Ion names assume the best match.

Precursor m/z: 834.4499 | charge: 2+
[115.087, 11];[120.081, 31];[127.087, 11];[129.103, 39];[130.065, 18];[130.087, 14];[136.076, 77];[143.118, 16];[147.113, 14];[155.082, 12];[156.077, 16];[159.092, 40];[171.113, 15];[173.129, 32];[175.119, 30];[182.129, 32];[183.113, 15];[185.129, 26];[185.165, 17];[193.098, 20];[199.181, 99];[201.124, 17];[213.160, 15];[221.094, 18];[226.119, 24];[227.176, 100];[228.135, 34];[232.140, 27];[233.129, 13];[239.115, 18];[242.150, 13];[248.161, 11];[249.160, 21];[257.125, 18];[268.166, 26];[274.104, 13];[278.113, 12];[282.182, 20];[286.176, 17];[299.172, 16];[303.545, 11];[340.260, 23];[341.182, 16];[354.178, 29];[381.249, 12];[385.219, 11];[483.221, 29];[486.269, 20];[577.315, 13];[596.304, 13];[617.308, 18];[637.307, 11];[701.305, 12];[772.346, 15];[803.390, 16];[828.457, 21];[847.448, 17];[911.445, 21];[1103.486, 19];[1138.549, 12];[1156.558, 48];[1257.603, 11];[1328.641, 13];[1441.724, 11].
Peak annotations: 129.10 y1-H2O; 130.09 y1-NH3; 147.11 y1; 159.09 immonium W; 199.18 a2; 227.18 b2; 248.16 y2; 268.17 int. IAT-H2O; 286.18 int. IAT; 340.26 b3; 354.18 int. PQQ; 385.22 y3; 486.27 y4; 617.31 y5; 772.35 int. PQQWMT; 803.39 y6; 1138.55 y9-H2O; 1156.56 y9; 1257.60 y10; 1328.64 y11; 1441.72 y12
Candidate: IIIATPQQWMTHTK [0.99]
Modifications: none
Formula: C76H122N20O20S
Calculated monoisotopic mass: 1666.8865 Da
Mass error: -0.7 ppm
Share of listed intensity explained: 41%
Bond coverage: 10 of 13
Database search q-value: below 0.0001
Taxon: Staphylococcus aureus
Observed mass: 1666.885 Da
Order taken from the database: P6-Q8

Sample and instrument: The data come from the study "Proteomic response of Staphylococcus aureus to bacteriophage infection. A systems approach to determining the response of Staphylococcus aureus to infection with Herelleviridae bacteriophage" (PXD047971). Sampled organism(s): Staphylococcus aureus. Experimental condition: strain: SA191REV (sequence type 239); material: cells; medium: LB. Proteins were subjected to digestion with trypsin. The instrument was Q Exactive HF.